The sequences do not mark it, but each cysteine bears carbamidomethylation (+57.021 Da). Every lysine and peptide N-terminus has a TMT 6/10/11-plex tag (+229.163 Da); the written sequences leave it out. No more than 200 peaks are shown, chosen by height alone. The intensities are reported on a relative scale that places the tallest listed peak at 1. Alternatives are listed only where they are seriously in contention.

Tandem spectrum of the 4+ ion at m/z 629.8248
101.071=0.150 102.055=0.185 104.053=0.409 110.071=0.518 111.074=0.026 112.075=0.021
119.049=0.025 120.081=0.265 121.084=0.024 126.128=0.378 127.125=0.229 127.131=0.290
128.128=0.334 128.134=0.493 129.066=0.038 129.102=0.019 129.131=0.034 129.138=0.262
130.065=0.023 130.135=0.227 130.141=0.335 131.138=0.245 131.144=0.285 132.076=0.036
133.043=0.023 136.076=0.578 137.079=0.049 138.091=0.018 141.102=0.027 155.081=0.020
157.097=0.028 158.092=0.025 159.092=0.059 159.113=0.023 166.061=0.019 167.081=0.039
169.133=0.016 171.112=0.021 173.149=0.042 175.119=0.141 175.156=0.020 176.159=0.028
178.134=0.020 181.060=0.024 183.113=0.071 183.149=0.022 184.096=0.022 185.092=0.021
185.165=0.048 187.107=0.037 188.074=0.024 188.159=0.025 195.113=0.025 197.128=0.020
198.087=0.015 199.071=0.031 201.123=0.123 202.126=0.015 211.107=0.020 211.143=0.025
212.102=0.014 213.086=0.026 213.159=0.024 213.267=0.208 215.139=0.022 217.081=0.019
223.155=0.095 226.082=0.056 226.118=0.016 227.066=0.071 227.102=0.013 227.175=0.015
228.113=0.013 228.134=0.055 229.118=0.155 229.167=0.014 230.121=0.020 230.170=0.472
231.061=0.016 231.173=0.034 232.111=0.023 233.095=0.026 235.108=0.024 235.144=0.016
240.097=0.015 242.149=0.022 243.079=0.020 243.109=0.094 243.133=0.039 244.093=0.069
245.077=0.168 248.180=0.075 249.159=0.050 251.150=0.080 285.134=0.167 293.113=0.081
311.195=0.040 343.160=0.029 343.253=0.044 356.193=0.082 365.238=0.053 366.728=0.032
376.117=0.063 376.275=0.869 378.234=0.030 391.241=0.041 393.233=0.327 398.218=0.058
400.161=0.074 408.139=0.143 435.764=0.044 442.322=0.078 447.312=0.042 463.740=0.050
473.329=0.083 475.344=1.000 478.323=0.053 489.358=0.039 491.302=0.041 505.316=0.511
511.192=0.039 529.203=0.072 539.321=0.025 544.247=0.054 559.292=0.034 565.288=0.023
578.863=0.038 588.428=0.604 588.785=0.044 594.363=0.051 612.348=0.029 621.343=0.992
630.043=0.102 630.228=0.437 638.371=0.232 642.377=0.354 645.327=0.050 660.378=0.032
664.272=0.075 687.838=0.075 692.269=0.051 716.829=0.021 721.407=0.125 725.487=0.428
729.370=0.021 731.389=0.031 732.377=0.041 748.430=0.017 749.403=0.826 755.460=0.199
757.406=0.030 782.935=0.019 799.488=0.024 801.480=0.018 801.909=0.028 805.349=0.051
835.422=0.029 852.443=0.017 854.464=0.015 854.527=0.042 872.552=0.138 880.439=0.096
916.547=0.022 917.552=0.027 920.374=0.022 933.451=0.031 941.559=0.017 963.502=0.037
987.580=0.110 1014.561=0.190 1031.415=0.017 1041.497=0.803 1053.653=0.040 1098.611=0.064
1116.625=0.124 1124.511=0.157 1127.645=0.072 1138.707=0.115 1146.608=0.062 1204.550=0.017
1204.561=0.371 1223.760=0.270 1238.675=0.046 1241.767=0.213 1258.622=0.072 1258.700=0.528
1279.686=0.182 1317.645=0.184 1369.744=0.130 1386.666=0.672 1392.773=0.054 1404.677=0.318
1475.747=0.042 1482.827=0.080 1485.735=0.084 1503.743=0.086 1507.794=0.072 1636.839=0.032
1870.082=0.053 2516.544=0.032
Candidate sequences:
* YLDQMEDLYEDFHIVK 99%
Modifications: only the fixed ones | Chemical formula: C110[13C]8H176N22[15N]2O34S | Monoisotopic mass: 2515.2711 Da | Precursor error: -0.4 ppm | Share of listed intensity explained: 58% | Protein: ATPase GET3 (GET3, O43681) | Neutral mass: 2515.270 Da | Order taken from the database: L2-D3
Fragment assignments: Imm-Q 101.071, Imm-E 102.055, Imm-M 104.053, Imm-H 110.071, Imm-H M+1 111.074, Imm-F 120.081, Imm-F M+1 121.084, reporter ion 126.128, reporter ion 127.125, reporter ion 127.131, reporter ion 128.128, reporter ion 128.134, reporter ion 129.131, reporter ion 129.138, reporter ion 130.135, reporter ion 130.141, reporter ion 131.138, reporter ion 131.144, Imm-Y 136.076, Imm-Y M+1 137.079, int. IV-CO 185.165, int. LD-CO 201.123, int. LD-CO M+1 202.126, int. IV 213.159, int. ED-CO 217.081, int. HI-CO 223.155, int. ED-H2O 227.066, int. LD 229.118, int. LD M+1 230.121, intact tag 230.170, intact tag M+1 231.173, int. DQ 244.093, int. ED 245.077, int. HI 251.150, int. FH 285.134, int. YE 293.113, a1 365.238, int. MED 376.117, y1 376.275, b1 393.233, int. FHI 398.218, int. DFH 400.161, int. YED 408.139, y2 475.344, a2 478.323, int. EDFH 529.203, y3 588.428, b3 621.343, a4 721.407, y4 725.487, b4-H2O 731.389, b4-NH3 732.377, b4 749.403, a5 852.443, y5 872.552, b5 880.439, y6 987.580, y7-H2O 1098.611, y7 1116.625, b7 1124.511, y8 1279.686, y9 1392.773, y10 1507.794, y11 1636.839

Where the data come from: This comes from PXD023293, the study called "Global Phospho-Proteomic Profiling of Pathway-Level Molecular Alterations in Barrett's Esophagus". The sample was sourced from Homo sapiens. Conditions of this sample: material: esophageal biopsy; multiplexed: Barrett's esophagus, paired adjacent normal and non-Barrett's control biopsies. Proteolysis: trypsin. Measurements were performed with Q Exactive HF-X as the instrument. Where isotope peaks gave a fragment's charge, it was converted to its singly charged m/z.